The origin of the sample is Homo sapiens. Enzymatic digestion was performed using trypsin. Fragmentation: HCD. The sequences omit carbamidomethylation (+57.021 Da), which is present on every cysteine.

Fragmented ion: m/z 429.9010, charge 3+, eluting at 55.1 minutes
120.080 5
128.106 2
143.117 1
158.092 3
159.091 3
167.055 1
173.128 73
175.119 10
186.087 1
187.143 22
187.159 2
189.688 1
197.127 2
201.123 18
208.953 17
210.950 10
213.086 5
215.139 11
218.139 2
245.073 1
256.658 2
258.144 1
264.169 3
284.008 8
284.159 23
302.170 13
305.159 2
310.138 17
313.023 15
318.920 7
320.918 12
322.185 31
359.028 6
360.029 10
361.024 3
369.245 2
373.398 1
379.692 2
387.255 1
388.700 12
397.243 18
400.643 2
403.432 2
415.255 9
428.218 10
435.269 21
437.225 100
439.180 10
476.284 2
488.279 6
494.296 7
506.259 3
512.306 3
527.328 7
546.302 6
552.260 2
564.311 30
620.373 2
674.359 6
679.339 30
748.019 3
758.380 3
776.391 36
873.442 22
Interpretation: SITLPPDEIFR (confidence 0.99)
Modified residues: none
Share of listed intensity explained: 79%
From protein: 4'-phosphopantetheine phosphatase (PANK4, Q9NVE7)
Taxon: Homo sapiens
Order not shown by the fragments: S1-I2
Fragment matches:
120.080 5 imm(F)
128.106 2 ?
143.117 1 ?
158.092 3 y1-NH3
159.091 3 ?
167.055 1 ?
173.128 73 a2
175.119 10 y1
186.087 1 ?
187.143 22 internal IT-CO
187.159 2 ?
189.688 1 ?
197.127 2 internal IT-H2O
201.123 18 b2
208.953 17 ?
210.950 10 ?
213.086 5 internal PD
215.139 11 internal IT
218.139 2 y3^2
245.073 1 ?
256.658 2 ?
258.144 1 ?
264.169 3 ?
284.008 8 ?
284.159 23 b3-H2O
302.170 13 b3
305.159 2 y2-NH3
310.138 17 internal PPD
313.023 15 ?
318.920 7 ?
320.918 12 ?
322.185 31 y2
359.028 6 ?
360.029 10 ?
361.024 3 ?
369.245 2 ?
373.398 1 ?
379.692 2 y6-H2O^2
387.255 1 ?
388.700 12 y6^2
397.243 18 b4-H2O
400.643 2 ?
403.432 2 ?
415.255 9 b4
428.218 10 y7-H2O^2
435.269 21 y3
437.225 100 y7^2
439.180 10 internal PPDE
476.284 2 ?
488.279 6 ?
494.296 7 b5-H2O
506.259 3 ?
512.306 3 b5
527.328 7 ?
546.302 6 y4-H2O
552.260 2 internal PPDEI
564.311 30 y4
620.373 2 ?
674.359 6 ?
679.339 30 y5
748.019 3 ?
758.380 3 y6-H2O
776.391 36 y6
873.442 22 y7